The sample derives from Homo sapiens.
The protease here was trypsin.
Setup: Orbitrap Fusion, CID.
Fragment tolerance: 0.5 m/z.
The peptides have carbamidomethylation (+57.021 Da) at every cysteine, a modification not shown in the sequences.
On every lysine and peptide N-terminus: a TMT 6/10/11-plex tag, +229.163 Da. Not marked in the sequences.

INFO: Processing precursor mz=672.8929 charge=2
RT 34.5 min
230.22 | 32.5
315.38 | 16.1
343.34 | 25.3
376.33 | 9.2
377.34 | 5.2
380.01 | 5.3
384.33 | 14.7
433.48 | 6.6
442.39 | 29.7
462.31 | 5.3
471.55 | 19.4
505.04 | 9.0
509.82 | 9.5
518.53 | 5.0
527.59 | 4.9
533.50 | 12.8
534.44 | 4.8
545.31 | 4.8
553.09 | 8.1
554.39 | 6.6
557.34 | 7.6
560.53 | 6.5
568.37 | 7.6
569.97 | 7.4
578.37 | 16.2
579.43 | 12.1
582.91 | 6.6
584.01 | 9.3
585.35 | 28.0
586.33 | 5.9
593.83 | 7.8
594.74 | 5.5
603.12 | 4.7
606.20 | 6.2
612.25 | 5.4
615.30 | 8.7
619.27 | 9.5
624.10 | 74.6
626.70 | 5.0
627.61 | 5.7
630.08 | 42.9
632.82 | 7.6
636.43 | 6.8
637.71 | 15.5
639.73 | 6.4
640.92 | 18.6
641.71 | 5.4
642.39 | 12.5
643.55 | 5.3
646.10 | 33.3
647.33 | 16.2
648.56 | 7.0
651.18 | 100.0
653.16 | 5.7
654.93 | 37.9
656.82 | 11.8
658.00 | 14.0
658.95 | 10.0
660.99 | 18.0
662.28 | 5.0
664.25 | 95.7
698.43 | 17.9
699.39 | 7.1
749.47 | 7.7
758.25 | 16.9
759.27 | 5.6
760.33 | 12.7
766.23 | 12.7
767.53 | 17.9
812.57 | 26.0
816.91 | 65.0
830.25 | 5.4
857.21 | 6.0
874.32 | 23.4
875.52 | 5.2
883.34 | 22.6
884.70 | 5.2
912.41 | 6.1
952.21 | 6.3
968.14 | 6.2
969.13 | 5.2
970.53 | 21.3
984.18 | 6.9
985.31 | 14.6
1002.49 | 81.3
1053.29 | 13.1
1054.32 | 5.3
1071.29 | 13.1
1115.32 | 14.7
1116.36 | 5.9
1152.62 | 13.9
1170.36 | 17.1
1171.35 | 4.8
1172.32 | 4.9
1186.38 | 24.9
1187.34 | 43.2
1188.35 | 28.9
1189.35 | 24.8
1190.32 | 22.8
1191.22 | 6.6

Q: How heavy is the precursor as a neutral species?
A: Neutral mass = 2 × (m/z − 1.00728) = 1343.771 Da.

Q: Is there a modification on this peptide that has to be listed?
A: No, nothing to report.

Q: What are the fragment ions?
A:
- a1 or y6-H2O++, 315.38
- b1, 343.34
- y4, 462.31
- b2, 471.55
- y5, 533.50
- y5 iso1, 534.44
- a3, 557.34
- b3-NH3, 568.37
- b3, 585.35
- b3 iso1, 586.33
- parent-H2O++, 664.25
- b4, 698.43
- b4 iso1, 699.39
- y7, 760.33
- b5, 812.57
- y8, 874.32
- b6, 883.34
- b7, 970.53
- y9, 1002.49
- b9-H2O, 1152.62

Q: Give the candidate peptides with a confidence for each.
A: IQNLNASTVR
Match confidence: 99%

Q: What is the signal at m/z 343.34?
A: m/z 343.34 is due to b1, that is, the first residue (I), charge 1+.

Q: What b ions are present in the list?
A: b1, b2, b3, b4, b5, b6 and b7.

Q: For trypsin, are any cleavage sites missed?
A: No missed cleavages.

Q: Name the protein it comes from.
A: F-box/WD repeat-containing protein 5 (FBXW5, Q969U6), residues 241 to 250.